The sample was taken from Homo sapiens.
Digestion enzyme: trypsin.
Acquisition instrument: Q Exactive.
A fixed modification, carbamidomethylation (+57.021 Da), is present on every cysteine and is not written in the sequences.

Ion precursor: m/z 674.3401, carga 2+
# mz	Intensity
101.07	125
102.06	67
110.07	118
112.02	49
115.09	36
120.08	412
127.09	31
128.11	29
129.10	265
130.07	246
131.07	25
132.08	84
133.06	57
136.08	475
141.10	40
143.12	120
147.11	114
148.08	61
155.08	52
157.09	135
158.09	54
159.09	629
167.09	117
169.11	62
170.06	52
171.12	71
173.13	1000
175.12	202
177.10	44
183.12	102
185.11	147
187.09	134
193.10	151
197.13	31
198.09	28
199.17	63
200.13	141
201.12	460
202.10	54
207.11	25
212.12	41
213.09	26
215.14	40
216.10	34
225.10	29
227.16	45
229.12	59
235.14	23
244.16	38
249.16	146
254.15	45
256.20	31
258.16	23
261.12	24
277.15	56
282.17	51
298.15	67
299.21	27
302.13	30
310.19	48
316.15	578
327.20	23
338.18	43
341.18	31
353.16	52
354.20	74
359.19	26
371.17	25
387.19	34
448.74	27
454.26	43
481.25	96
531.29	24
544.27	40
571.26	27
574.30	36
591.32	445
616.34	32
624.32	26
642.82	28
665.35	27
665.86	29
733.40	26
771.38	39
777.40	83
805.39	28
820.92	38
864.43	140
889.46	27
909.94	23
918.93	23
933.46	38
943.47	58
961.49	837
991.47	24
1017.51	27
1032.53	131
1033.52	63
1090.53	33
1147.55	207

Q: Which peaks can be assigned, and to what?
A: 127.09 (int. PG-CO) | 136.08 (imm. Y) | 155.08 (int. PG) | 158.09 (y1-NH3) | 159.09 (imm. W) | 173.13 (a2) | 175.12 (y1) | 201.12 (b2) | 229.12 (int. LD) | 254.15 (int. PGV) | 316.15 (b3) | 338.18 (y2) | 353.16 (int. PSW-H2O) | 359.19 (a4) | 371.17 (int. PSW) | 387.19 (b4) | 481.25 (y8++) | 574.30 (y5-NH3) | 591.32 (y5) | 777.40 (y6) | 864.43 (y7) | 943.47 (y8-H2O) | 961.49 (y8) | 1032.53 (y9) | 1147.55 (y10)

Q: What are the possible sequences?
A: SLDAPSWPGVYR (confidence 99%)